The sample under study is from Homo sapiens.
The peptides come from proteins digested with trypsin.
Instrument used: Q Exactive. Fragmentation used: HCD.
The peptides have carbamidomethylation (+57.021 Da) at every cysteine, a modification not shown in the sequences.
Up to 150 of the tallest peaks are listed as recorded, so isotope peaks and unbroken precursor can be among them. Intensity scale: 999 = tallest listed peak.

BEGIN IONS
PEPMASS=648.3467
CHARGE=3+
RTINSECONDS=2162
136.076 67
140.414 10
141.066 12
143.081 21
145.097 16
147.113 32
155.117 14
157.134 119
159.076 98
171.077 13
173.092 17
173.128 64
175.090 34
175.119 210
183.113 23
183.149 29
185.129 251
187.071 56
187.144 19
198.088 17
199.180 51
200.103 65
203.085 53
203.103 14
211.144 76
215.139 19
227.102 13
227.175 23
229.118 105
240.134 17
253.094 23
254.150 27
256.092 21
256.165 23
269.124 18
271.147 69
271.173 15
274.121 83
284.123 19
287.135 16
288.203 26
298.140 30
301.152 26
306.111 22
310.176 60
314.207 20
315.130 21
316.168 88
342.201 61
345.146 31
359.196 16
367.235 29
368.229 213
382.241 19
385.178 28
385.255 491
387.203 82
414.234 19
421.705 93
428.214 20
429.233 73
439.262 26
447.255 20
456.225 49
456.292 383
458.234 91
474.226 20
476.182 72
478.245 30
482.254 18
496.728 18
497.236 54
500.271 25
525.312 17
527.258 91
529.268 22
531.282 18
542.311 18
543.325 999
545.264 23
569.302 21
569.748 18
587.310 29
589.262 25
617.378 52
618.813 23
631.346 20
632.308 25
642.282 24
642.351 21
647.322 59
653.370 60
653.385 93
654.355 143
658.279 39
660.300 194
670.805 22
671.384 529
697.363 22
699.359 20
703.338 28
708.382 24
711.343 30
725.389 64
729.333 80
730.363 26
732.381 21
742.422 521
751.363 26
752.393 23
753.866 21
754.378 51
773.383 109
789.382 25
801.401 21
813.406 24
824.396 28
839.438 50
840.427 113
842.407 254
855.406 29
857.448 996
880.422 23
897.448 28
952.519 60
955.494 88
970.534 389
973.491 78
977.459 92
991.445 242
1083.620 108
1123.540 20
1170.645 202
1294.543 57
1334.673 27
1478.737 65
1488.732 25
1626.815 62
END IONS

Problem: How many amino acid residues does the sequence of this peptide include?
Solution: A total of 19 residues.

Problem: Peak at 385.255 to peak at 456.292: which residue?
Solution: The distance between the peaks is 71.037, which fits the residue mass of alanine (A), 71.037.

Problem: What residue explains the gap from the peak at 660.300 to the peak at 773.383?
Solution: The gap is 113.083, which matches leucine or isoleucine (L/I), residue mass 113.084.

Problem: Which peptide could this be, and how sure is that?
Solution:
1. LAMAASDISLLDAQSAPLR (almost certain)

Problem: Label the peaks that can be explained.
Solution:
543.325,y5
857.448,y8
671.384,y6
742.422,y7
385.255,y3
970.534,y9
456.292,y4
842.407,b9-H2O
185.129,b2
368.229,y3-NH3
175.119,y1
1170.645,y11
660.300,b7
654.355,y6-NH3
157.134,a2
840.427,y8-NH3
773.383,b8
1083.620,y10
229.118,int DI
159.076,int AS
527.258,b6-H2O
955.494,b10-H2O
316.168,b3
274.121,int AMA
387.203,b4
973.491,b10
211.144,int PL
429.233,y8^2
200.103,int AQ
725.389,y7-NH3
342.201,int LLD
653.370,y6-H2O
952.519,y9-H2O
187.071,int DA
203.085,int AM
199.180,int LL-CO
839.438,y8-H2O
175.090,int AM-CO
183.149,int PL-CO
439.262,y4-NH3
288.203,y2
632.308,a7
227.175,int LL
315.130,int DAQ
642.351,p-H2O^3
143.081,int AA
428.214,int LDAQ
314.207,int ISL
269.124,int AQS-H2O
542.311,y10^2
525.312,y5-H2O
287.135,int AQS
271.173,y2-NH3
141.066,int AS-H2O

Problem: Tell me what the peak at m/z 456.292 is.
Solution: The ion y4 gives the peak at m/z 456.292; it corresponds to the last 4 residues (APLR), charge 1+.

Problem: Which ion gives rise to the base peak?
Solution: The peak at m/z 543.325 is y5: the last 5 residues (SAPLR), charge 1+.

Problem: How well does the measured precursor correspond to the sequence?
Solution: The theoretical m/z is 648.3471, which gives an error of -0.6 ppm.

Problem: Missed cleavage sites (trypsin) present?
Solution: None were missed.